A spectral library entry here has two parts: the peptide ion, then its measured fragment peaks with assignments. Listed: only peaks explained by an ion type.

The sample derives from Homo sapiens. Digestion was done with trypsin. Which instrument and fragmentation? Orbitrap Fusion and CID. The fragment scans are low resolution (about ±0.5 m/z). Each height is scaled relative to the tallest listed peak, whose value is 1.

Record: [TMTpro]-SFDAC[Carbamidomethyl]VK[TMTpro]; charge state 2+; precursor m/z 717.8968
392.18 / 0.16 b1
451.34 / 0.52 y1
452.24 / 0.08 y1+i
539.29 / 0.09 b2
550.37 / 0.19 y2
654.45 / 1.00 b3
655.42 / 0.19 b3+i
709.05 / 0.58 p-H2O(2+)
710.43 / 0.13 y3
711.31 / 0.08 y3+i
725.30 / 0.10 b4
781.45 / 0.93 y4
782.45 / 0.29 y4+i
885.41 / 0.21 b5
886.49 / 0.08 b5+i
896.52 / 0.16 y5
984.50 / 0.30 b6
985.48 / 0.13 b6+i
1043.59 / 0.21 y6
How sure: firm

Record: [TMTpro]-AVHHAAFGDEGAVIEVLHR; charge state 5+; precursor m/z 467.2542
383.89 / 0.57 y6(2+)
404.38 / 0.87 b9(3+)
413.42 / 0.12 y11(3+)
432.41 / 0.08 y12(3+)
433.40 / 0.75 y7(2+)
446.42 / 0.52 b6(2+)
447.45 / 1.00 a2 or b10(3+)
475.28 / 0.05 b2
481.52 / 0.16 y13(3+)
490.13 / 0.11 b12(3+)
497.29 / 0.70 y9(2+)
519.95 / 0.22 b7(2+)
524.40 / 0.06 y4
548.50 / 0.23 b8(2+)
562.03 / 0.27 y10(2+)
605.79 / 0.32 b9(2+)
619.49 / 0.11 y11(2+)
648.09 / 0.19 y12(2+)
653.40 / 0.06 y5
670.57 / 0.20 b10(2+)
690.09 / 0.20 b11-H2O(2+)
699.10 / 0.26 b11(2+)
725.59 / 0.15 b12-H2O(2+)
734.32 / 0.09 b12(2+)
How sure: firm

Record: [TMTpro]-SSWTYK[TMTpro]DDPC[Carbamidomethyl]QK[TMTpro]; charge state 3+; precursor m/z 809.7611
579.35 / 0.05 y2
681.54 / 0.09 b6(2+)
739.08 / 0.44 b7(2+)
766.42 / 0.04 b4
796.39 / 1.00 b8(2+)
836.51 / 0.81 y4
837.51 / 0.31 y4+i
925.05 / 0.04 b10(2+)
951.52 / 0.15 y5
952.55 / 0.08 y5+i
989.16 / 0.08 b11(2+)
1066.54 / 0.03 y6
1591.83 / 0.07 b8
1592.88 / 0.04 b8+i
How sure: firm

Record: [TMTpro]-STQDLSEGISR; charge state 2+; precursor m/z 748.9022
432.22 / 0.30 y4
621.46 / 0.11 b3
736.46 / 0.89 b4
737.36 / 0.35 b4+i
739.94 / 1.00 p-H2O(2+)
761.37 / 0.99 y7
762.32 / 0.19 y7+i
849.38 / 0.12 b5
1065.48 / 0.21 b7
1235.69 / 0.11 b9
1322.80 / 0.13 b10
1323.69 / 0.11 b10+i
How sure: firm

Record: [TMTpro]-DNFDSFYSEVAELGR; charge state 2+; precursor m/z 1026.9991
345.22 / 0.05 y3
420.22 / 0.16 b1
545.25 / 0.06 y5
644.43 / 0.15 y6
681.42 / 0.06 b3
773.47 / 0.11 y7
796.47 / 0.67 b4
797.44 / 0.12 b4+i
860.43 / 0.13 y8
883.49 / 0.07 b5
1002.60 / 0.07 a6
1018.26 / 0.31 p-H2O(2+)
1170.62 / 0.09 y10
1193.55 / 0.13 b7
1257.68 / 1.00 y11
1258.64 / 0.26 y11+i
1372.67 / 0.08 y12
1373.60 / 0.05 y12+i
1409.68 / 0.12 b9
1508.72 / 0.12 b10
1519.68 / 0.05 y13
1633.75 / 0.33 y14
1634.80 / 0.15 y14+i
1708.74 / 0.10 b12
1821.83 / 0.05 b13
1878.80 / 0.05 b14
How sure: firm

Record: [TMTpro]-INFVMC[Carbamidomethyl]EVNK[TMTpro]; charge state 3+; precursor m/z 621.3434
332.78 / 0.06 y3(2+)
451.29 / 0.52 y1
452.20 / 0.12 y1+i
455.31 / 0.25 b5(2+)
535.46 / 0.16 b6(2+)
542.92 / 0.08 y6(2+)
548.29 / 0.22 y2-NH3
565.35 / 1.00 y2
566.32 / 0.24 y2+i
599.93 / 0.81 b7(2+)
615.33 / 0.43 p-H2O(3+)
646.37 / 0.06 y3-H2O
647.48 / 0.10 y3-NH3
649.38 / 0.92 b8(2+)
664.47 / 0.21 y3
665.49 / 0.06 y3+i
706.71 / 0.27 b9(2+)
778.48 / 0.32 b4
779.46 / 0.10 b4+i
909.50 / 0.27 b5
910.56 / 0.17 b5+i
1069.60 / 0.08 b6
How sure: firm